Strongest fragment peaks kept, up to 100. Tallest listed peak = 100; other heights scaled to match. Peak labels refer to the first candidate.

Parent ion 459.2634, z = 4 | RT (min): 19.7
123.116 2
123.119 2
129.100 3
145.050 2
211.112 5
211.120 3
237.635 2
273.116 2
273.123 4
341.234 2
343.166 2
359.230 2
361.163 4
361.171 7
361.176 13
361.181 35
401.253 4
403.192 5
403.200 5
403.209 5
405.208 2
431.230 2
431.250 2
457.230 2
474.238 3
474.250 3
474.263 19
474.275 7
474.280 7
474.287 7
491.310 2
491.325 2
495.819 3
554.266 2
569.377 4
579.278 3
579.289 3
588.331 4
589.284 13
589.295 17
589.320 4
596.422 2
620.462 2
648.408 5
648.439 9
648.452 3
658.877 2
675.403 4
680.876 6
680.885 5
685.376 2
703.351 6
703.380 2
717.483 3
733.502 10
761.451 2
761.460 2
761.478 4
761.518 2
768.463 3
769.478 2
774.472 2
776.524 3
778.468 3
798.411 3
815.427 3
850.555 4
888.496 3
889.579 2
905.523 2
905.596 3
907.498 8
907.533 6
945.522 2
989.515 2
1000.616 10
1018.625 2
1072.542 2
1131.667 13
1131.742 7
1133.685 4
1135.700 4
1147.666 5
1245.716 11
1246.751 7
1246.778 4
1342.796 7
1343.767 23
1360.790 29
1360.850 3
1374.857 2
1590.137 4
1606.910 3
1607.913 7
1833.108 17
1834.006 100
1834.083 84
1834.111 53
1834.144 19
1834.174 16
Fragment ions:
m/z 361.181: y3
m/z 474.263: y4
m/z 237.635: y4++
m/z 589.295: y5
m/z 703.351: y6
m/z 1607.913: y13
m/z 761.478: b6
m/z 889.579: b7
m/z 1018.625: b8
m/z 1131.667: b9
m/z 1245.716: b10
m/z 1360.790: b11
m/z 680.885: b11++
m/z 273.116: y2-NH3
m/z 343.166: y3-H2O
m/z 457.230: y4-NH3
m/z 798.411: y7-H2O
m/z 1000.616: b8-H2O
m/z 1342.796: b11-H2O
m/z 1343.767: b11-NH3
m/z 1834.006: parent
m/z 341.234: internal LAR
Call: [Acetyl]-ALKRIHKELNDLARD
Certainty: 98%
Not ruled out: none
Chemical formula: C79H136N26O24
Calculated monoisotopic mass: 1833.0221 Da
Bonds covered: 8 of 14
Protein match: Ubiquitin-conjugating enzyme E2 D2 (UBE2D2, P62837)
Protein's organism: Homo sapiens
Neutral mass: 1833.024 Da
Order not shown by the fragments: A1-L2, K3-H6, A13-D15

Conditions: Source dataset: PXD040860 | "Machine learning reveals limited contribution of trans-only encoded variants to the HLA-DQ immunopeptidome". The analysed material came from Homo sapiens. Recorded for this sample: run type: fraction series; strain: IHW09075; material: HLA-homozygous B lymphoblastoid cells; medium: RPMI with 15% fetal bovine serum and sodium pyruvate; extract: HLA-DQ-bound peptides (SPVL3 antibody affinity eluate); fraction: RP-HPLC fraction 23. Was there a digestion step? No, the peptides were measured without protease treatment. Measurements were performed with TripleTOF 5600 as the instrument.